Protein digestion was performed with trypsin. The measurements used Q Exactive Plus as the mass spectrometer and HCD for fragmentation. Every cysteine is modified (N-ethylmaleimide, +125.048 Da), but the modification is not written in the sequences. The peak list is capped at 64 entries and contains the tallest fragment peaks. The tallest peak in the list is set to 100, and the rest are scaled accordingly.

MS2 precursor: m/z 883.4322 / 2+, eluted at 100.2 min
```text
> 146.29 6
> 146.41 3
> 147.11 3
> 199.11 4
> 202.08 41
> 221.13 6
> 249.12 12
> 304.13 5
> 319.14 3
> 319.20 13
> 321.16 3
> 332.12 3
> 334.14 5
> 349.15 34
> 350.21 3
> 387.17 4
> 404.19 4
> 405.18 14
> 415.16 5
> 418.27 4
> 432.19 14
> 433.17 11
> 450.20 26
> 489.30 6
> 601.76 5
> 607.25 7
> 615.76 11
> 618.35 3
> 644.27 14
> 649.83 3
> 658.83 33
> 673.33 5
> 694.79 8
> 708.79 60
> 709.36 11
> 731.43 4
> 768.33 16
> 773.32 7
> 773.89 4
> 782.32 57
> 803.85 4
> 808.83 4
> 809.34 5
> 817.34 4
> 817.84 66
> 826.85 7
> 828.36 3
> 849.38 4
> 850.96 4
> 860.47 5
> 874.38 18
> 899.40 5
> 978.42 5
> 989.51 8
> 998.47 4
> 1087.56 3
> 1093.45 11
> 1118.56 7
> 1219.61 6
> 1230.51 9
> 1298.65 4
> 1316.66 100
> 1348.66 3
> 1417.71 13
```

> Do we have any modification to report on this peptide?
No.

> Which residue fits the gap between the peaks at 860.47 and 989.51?
The spacing comes out at 129.04. That corresponds to glutamate (E), residue mass 129.04.

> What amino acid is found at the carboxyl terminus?
Lysine (K).

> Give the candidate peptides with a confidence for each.
SNFTPTEEELEAVTAK
Certainty: high

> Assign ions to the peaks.
y1 147.11
int TP 199.11
b2 202.08
int FT-CO 221.13
int FT 249.12
y3 319.20
a3 321.16
b3-NH3 332.12
b3 349.15
y4 418.27
b4-H2O 432.19
b4-NH3 433.17
b4 450.20
y5 489.30
y6 618.35
y12-H2O²⁺ 649.83
y12²⁺ 658.83
y13²⁺ 709.36
y7 731.43
y14-H2O²⁺ 773.89
y8 860.47
y9 989.51
y10 1118.56
y11 1219.61
y12-H2O 1298.65
y12 1316.66
y13 1417.71

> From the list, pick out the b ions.
b2, b3 and b4.

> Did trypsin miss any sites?
Zero missed sites.